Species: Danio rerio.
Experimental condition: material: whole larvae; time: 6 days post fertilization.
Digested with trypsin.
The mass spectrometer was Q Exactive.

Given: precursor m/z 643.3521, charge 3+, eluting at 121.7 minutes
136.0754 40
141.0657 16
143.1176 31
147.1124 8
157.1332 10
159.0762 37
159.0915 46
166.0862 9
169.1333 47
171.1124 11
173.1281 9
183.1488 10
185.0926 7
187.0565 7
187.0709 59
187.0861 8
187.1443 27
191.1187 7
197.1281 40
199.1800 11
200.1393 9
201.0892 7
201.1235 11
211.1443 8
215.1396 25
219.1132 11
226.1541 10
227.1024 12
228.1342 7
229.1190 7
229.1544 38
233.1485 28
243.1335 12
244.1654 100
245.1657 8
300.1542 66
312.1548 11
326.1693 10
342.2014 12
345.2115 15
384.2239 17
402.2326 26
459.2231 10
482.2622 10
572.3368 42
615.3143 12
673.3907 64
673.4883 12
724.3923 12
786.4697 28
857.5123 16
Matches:
  GELLDPVFAEAITGLGTPK: confident
Modifications: none | Elemental formula: C88H142N20O28 | Calculated mass: 1927.0302 Da | Error: +2.2 ppm | Cleavages seen: 11 of 18 | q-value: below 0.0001 | Source protein: Tenascin isoform X2 (tncb, A0AC58JHB0) | Position in protein: 1215-1233 | Species: Danio rerio | Neutral mass: 1927.034 Da
Explained peaks:
m/z 244.1654: y(2)
m/z 300.1542: b(3)
m/z 673.3907: y(7)
m/z 187.0709: b(2)
m/z 169.1333: internal PV-CO
m/z 572.3368: y(6)
m/z 197.1281: internal PV
m/z 159.0762: a(2)
m/z 143.1176: internal GL-CO
m/z 786.4697: y(8)
m/z 187.1443: internal IT-CO
m/z 402.2326: y(4)
m/z 215.1396: internal IT
m/z 384.2239: y(4)-H2O
m/z 857.5123: y(9)
m/z 345.2115: y(3)
m/z 724.3923: b(7)
m/z 615.3143: internal PVFAEA
m/z 342.2014: internal LLD
m/z 243.1335: internal EL
m/z 201.1235: internal LD-CO
m/z 219.1132: internal FA
m/z 312.1548: internal DPV
m/z 171.1124: internal GL
m/z 326.1693: internal LDP
m/z 459.2231: internal DPVF
m/z 226.1541: y(2)-H2O
m/z 147.1124: y(1)
m/z 229.1190: internal LD
m/z 191.1187: internal FA-CO
m/z 228.1342: internal GLG